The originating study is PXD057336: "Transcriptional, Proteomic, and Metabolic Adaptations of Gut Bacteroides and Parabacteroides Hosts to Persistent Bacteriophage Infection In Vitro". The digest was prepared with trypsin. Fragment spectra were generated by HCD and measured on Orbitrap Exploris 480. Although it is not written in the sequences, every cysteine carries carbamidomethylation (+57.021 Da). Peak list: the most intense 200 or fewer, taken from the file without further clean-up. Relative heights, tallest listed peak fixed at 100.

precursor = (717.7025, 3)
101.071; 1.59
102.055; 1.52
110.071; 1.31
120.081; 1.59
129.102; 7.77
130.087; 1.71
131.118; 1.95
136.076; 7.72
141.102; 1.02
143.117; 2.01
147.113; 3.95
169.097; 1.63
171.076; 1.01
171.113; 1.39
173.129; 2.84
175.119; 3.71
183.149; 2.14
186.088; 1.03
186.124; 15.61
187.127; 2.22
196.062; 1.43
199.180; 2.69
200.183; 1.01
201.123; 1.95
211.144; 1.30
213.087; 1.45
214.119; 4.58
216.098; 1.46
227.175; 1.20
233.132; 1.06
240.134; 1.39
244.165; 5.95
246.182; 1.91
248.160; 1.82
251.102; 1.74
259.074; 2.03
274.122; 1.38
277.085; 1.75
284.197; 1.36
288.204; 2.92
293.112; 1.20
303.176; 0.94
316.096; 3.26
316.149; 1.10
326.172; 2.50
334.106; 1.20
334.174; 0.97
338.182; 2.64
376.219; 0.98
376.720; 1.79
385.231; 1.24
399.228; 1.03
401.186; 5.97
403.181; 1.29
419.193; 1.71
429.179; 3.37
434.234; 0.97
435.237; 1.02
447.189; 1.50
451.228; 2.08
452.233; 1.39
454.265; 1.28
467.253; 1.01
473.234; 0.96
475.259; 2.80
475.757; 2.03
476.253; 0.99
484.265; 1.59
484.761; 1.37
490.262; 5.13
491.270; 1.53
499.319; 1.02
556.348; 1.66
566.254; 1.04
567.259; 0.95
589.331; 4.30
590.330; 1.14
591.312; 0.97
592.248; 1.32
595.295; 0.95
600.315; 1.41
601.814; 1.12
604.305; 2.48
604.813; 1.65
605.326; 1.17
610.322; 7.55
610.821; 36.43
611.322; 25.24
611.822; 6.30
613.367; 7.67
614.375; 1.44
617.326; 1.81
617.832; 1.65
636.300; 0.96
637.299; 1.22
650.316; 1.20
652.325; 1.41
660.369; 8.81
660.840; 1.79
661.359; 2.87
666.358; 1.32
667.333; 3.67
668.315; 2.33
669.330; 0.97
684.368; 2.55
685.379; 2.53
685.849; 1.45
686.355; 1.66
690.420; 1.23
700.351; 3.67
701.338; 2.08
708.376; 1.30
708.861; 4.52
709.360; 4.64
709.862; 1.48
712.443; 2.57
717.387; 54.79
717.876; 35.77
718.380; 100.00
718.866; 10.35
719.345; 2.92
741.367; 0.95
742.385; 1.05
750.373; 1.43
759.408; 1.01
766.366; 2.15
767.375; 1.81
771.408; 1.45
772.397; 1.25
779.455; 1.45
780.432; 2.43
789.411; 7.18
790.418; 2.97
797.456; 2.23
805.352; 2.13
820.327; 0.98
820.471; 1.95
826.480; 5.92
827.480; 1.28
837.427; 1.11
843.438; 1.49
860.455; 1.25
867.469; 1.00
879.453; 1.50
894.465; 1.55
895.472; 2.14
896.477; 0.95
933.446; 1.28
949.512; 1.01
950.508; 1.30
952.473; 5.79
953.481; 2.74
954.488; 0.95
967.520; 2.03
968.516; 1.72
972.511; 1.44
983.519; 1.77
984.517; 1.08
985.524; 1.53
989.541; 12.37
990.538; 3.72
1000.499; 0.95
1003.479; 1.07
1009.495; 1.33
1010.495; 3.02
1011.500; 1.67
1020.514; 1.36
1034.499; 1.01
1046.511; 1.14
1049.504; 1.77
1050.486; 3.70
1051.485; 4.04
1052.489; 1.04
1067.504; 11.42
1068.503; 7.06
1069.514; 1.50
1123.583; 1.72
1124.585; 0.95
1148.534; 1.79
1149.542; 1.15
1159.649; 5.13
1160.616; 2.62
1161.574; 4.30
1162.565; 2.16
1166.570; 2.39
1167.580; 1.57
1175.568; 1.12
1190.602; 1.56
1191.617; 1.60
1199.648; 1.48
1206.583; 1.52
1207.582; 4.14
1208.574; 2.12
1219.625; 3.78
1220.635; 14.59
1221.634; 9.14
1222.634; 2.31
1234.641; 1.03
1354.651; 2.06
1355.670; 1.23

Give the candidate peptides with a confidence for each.
QKELNALSTVDYEAVNQTK, very high

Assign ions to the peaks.
a1	101.071
imm(E)	102.055
b2-18^2	120.081
y1-18	129.102
y1-17	130.087
imm(Y)	136.076
y1	147.113
b2-17	240.134
y2	248.160
internal-TVD	316.149
b6-17^2	334.174
y3	376.219
b7^2	399.228
internal-STVD	403.181
b8-17^2	434.234
y4-17	473.234
b9-18^2	484.265
b9-17^2	484.761
y4	490.262
y4 13C	491.270
y5	589.331
y5 13C	590.330
b11-18^2	591.312
b11^2	600.315
y6	660.369
b6-18	666.358
b6	684.368
b7-17	780.432
y7	789.411
y7 13C	790.418
b7	797.456
y8	952.473
y8 13C	953.481
y8 13C2	954.488
b9-18	967.520
b9-18 13C	968.516
b9	985.524
y9	1067.504
y9 13C	1068.503
y9 13C2	1069.514
y10	1166.570
y10 13C	1167.580
y12	1354.651
Probable co-eluting peptide: NVPLDKVTDFER, charge 2, m/z 716.88; its peaks: y1 175.119, b2 214.119, y3 451.228, y4 566.254, y7 894.465, y8 1009.495, y10 1219.625